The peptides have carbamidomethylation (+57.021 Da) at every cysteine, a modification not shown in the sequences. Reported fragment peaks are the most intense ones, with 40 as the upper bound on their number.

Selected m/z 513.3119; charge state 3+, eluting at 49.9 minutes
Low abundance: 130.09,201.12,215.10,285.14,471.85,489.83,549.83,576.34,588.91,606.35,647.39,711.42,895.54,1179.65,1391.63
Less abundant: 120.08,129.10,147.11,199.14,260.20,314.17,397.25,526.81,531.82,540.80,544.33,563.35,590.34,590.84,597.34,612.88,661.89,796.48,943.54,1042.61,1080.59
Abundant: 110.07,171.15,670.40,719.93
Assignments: 110.07 immonium H | 120.08 immonium F | 129.10 y1-H2O | 130.09 y1-NH3 | 147.11 y1 | 171.15 a2 | 199.14 b2 | 215.10 internal VD | 260.20 y2 | 285.14 internal FH | 314.17 b3 | 397.25 y3 | 544.33 y4 | 563.35 y9^2 | 612.88 y10^2 | 661.89 y11-NH3^2 | 670.40 y11^2 | 711.42 y12-NH3^2 | 719.93 y12^2 | 895.54 b8
Proposed sequence: VVDVVRNLVFHLK (prob. 99%)
Elemental formula: C72H120N20O17 | Monoisotopic mass: 1536.9140 Da | Precursor error: -0.1 ppm | From protein: Interferon-induced GTP-binding protein Mx1 (MX1, P20591) | Protein positions: 260-272 | Taxon: Homo sapiens | Measured neutral mass: 1536.914 Da | Order not shown by the fragments: V5-L8

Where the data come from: Derived from Homo sapiens. The enzyme used for digestion was trypsin. The fragmentation method was HCD.